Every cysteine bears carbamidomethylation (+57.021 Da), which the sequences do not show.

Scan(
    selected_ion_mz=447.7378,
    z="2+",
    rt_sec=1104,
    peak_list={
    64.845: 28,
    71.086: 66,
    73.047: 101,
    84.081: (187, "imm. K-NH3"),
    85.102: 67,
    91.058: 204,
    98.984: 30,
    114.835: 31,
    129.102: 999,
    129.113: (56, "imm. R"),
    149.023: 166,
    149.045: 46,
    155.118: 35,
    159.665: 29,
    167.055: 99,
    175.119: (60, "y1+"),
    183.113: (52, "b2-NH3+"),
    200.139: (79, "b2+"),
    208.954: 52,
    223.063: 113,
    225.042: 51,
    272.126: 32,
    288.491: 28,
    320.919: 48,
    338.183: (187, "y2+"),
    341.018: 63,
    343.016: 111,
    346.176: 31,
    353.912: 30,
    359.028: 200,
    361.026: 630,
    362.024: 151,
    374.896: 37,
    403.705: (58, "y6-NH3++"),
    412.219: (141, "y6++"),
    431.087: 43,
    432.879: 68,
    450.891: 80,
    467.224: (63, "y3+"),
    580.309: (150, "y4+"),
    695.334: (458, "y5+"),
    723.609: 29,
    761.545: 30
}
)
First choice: AKDLEYR (very strong)
Mods: none; Mass error: +0.4 ppm; Explained intensity: 29%; Bond coverage: 6 of 6; Species: Bacillus atrophaeus; Observed mass: 893.461 Da; Order not shown by the fragments: none

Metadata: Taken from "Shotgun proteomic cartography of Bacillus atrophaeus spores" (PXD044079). Sample source (organism): Bacillus atrophaeus ATCC 9372. The sample: strain: ATCC 9372; material: spores; extract: SDS-PAGE single band, trypsin digest. Digestion of the proteins employed trypsin. Analysis was carried out on Q Exactive HF.